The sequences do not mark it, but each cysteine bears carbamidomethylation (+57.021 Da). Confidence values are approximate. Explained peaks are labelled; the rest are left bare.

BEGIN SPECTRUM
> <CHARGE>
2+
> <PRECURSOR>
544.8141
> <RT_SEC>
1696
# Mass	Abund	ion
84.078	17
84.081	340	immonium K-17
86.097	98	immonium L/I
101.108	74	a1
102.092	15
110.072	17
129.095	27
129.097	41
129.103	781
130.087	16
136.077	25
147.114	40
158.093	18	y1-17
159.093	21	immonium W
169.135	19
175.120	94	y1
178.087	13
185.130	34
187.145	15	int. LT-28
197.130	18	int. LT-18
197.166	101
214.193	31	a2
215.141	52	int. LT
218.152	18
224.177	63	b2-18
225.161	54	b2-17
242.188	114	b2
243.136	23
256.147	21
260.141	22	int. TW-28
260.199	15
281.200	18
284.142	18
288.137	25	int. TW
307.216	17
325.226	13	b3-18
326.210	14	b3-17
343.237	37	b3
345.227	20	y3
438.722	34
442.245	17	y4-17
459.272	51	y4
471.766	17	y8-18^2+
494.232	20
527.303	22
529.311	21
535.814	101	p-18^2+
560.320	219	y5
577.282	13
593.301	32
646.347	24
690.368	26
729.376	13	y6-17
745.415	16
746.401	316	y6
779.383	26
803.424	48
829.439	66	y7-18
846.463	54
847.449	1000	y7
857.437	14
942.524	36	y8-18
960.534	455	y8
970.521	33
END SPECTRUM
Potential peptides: {"KLTWTNGLR": "confident"}
Molecular formula: C49H81N15O13 | Calculated monoisotopic mass: 1087.6138 Da | Cleavages seen: 7 of 8 | Residues the ladder does not order: G7-L8

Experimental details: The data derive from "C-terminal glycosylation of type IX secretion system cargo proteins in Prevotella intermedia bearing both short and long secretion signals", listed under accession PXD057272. The sample was prepared from Prevotella intermedia ATCC 25611 = DSM 20706. Recorded for this sample: strain: ATCC 25611; medium: brain-heart infusion and tryptic soy broth with hemin, vitamin K and cysteine; time: 24 h growth. enzyme=trypsin. Analysis was carried out on Orbitrap Fusion Lumos.